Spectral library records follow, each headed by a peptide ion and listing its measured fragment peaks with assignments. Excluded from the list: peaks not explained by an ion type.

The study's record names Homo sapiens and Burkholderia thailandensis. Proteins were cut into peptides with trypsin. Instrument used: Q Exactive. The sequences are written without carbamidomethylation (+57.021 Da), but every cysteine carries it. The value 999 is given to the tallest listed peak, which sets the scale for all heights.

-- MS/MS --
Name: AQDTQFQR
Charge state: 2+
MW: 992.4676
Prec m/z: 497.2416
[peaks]
- ion at 101.07, 165 = imm(Q)
- ion at 112.09, 68 = imm(R-NH3)
- ion at 120.08, 82 = imm(F)
- ion at 158.09, 71 = y1-NH3
- ion at 175.12, 454 = y1
- ion at 183.08, 380 = b2-NH3
- ion at 200.10, 357 = b2
- ion at 303.18, 128 = y2
- ion at 433.22, 72 = y3-NH3
- ion at 450.25, 246 = y3
- ion at 452.71, 108 = y7-H2O²⁺
- ion at 578.30, 177 = y4
- ion at 679.35, 316 = y5
- ion at 776.37, 81 = y6-H2O
- ion at 777.36, 88 = y6-NH3
- ion at 794.38, 999 = y6
- ion at 905.42, 87 = y7-NH3
Estimated probability: 0.99

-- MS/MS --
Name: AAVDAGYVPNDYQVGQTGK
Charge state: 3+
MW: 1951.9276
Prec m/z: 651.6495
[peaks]
- ion at 101.07, 146 = imm(Q)
- ion at 115.09, 248 = a2
- ion at 129.10, 307 = y1-H2O
- ion at 136.08, 999 = imm(Y)
- ion at 143.08, 308 = b2
- ion at 147.11, 168 = y1
- ion at 197.13, 232 = int VP
- ion at 204.13, 219 = y2
- ion at 212.10, 361 = int PN
- ion at 242.15, 134 = b3
- ion at 244.09, 189 = int DAG
- ion at 292.13, 226 = int YQ
- ion at 305.18, 368 = y3
- ion at 327.13, 665 = int PND
- ion at 343.16, 103 = int VDAG
- ion at 357.18, 187 = b4
- ion at 407.16, 261 = int DYQ
- ion at 485.23, 99 = b6
- ion at 490.19, 146 = int PNDY
- ion at 490.26, 861 = y5
- ion at 506.22, 169 = int DYQV
- ion at 546.26, 117 = y10-H2O²⁺
- ion at 589.33, 769 = y6
- ion at 595.28, 222 = y11-NH3²⁺
- ion at 603.79, 771 = y11²⁺
- ion at 620.30, 145 = a7
- ion at 648.30, 410 = b7
- ion at 653.32, 132 = y12²⁺
- ion at 700.37, 187 = y7-NH3
- ion at 717.40, 373 = y7
- ion at 747.37, 213 = b8
- ion at 862.44, 112 = y8-H2O
- ion at 880.46, 173 = y8
- ion at 995.48, 321 = y9
- ion at 1109.52, 141 = y10
- ion at 1189.55, 134 = y11-NH3
- ion at 1206.58, 468 = y11
Estimated probability: 0.99

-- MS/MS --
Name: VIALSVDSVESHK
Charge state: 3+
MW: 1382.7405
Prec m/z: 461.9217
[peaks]
- ion at 110.07, 76 = imm(H)
- ion at 129.10, 48 = y1-H2O
- ion at 130.09, 26 = y1-NH3
- ion at 147.11, 69 = y1
- ion at 157.13, 623 = int IA-CO
- ion at 159.11, 298 = int SV-CO
- ion at 173.13, 38 = int LS-CO
- ion at 183.11, 19 = int LS-H2O
- ion at 185.13, 451 = int IA
- ion at 185.16, 999 = a2
- ion at 187.11, 120 = int SV
- ion at 201.12, 73 = int LS
- ion at 213.16, 319 = b2
- ion at 215.10, 22 = int VD
- ion at 225.10, 31 = int SH
- ion at 254.15, 146 = int ALS-H2O
- ion at 266.16, 51 = y2-H2O
- ion at 272.16, 153 = int ALS
- ion at 284.17, 89 = y2
- ion at 284.20, 55 = b3
- ion at 302.13, 58 = int SVD
- ion at 354.14, 24 = int ESH
- ion at 371.20, 116 = y3
- ion at 401.19, 43 = y7²⁺
- ion at 450.72, 50 = y8²⁺
- ion at 482.23, 53 = y4-H2O
- ion at 485.23, 47 = y9-H2O²⁺
- ion at 494.24, 142 = y9²⁺
- ion at 500.25, 148 = y4
- ion at 550.78, 88 = y10²⁺
- ion at 577.30, 37 = y11-H2O²⁺
- ion at 586.30, 75 = y11²⁺
- ion at 586.80, 90 = y11²⁺ isotope
- ion at 599.32, 67 = y5
- ion at 668.34, 25 = y6-H2O
- ion at 686.35, 193 = y6
- ion at 783.36, 63 = y7-H2O
- ion at 801.37, 454 = y7
- ion at 900.44, 163 = y8
- ion at 969.46, 54 = y9-H2O
- ion at 987.47, 420 = y9
- ion at 1100.55, 29 = y10
Estimated probability: 0.99